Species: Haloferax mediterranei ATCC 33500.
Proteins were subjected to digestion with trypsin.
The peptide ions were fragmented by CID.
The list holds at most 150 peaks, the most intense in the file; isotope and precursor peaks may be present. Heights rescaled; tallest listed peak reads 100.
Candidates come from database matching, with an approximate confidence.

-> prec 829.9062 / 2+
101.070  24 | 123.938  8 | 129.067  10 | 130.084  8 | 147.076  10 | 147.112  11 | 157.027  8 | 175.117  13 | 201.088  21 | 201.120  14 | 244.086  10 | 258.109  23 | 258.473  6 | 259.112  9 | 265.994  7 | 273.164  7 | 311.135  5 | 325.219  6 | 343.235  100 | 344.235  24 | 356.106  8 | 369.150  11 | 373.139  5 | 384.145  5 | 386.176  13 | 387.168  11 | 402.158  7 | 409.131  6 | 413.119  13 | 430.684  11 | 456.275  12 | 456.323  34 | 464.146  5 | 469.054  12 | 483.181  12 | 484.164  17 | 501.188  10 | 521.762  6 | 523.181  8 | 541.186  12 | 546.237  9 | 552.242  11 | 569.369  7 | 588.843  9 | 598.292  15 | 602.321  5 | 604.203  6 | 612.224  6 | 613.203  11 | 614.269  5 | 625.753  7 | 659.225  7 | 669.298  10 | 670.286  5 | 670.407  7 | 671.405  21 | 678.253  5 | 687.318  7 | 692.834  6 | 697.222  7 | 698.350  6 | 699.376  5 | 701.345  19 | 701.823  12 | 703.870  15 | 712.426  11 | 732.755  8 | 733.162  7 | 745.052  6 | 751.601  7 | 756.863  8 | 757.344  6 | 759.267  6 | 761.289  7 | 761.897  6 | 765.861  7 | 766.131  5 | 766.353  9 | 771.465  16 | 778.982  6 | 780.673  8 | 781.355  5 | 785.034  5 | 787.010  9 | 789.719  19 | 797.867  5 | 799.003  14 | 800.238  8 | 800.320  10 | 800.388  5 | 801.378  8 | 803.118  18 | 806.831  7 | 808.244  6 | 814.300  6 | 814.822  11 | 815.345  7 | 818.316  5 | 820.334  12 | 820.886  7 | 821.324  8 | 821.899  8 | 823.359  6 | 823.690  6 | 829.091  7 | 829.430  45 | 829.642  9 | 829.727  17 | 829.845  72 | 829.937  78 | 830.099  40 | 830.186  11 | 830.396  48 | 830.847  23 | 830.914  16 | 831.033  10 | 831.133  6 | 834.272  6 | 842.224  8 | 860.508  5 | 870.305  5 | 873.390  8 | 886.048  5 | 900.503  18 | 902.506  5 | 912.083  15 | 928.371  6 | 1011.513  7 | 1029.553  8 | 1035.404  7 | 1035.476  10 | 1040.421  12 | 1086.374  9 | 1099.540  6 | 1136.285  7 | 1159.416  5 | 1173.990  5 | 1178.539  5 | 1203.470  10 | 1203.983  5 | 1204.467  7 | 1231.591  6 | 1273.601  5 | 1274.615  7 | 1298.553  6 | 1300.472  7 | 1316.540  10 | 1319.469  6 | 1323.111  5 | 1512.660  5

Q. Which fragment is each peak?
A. a2 at 101.070, b2 at 129.067, y1-NH3 at 130.084, y1 at 147.112, b3 at 258.109, b3 M+1 at 259.112, y3 at 343.235, y3 M+1 at 344.235, internal-EQD at 373.139, y4 at 456.323, b5-H2O at 483.181, b5-NH3 at 484.164, b5 at 501.188, b6-H2O at 612.224, b6-NH3 at 613.203, y6 at 670.407, y12-NH3²⁺ at 692.834, y12²⁺ at 701.345, y13-H2O²⁺ at 756.863, y13-NH3²⁺ at 757.344, b7 at 759.267, y13²⁺ at 765.861, y7 at 771.465, y14²⁺ at 801.378, prec-H2O²⁺ at 820.886, b8-H2O at 870.305, y8 at 900.503, y9 at 1029.553, b10-H2O at 1086.374, b11 at 1203.470, b11 M+1 at 1204.467, y11 at 1273.601, b12-H2O at 1298.553, b12 at 1316.540, b14 at 1512.660

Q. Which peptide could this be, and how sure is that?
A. GAEQDEEETDVLPVK (confidence 90%)

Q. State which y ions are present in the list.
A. y1, y3, y4, y6, y7, y8, y9, y11, y12, y13 and y14.

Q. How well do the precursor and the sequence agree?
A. Using the theoretical m/z of 829.8914, one obtains an error of +17.8 ppm.

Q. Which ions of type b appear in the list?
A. b2, b3, b5, b7, b11, b12 and b14.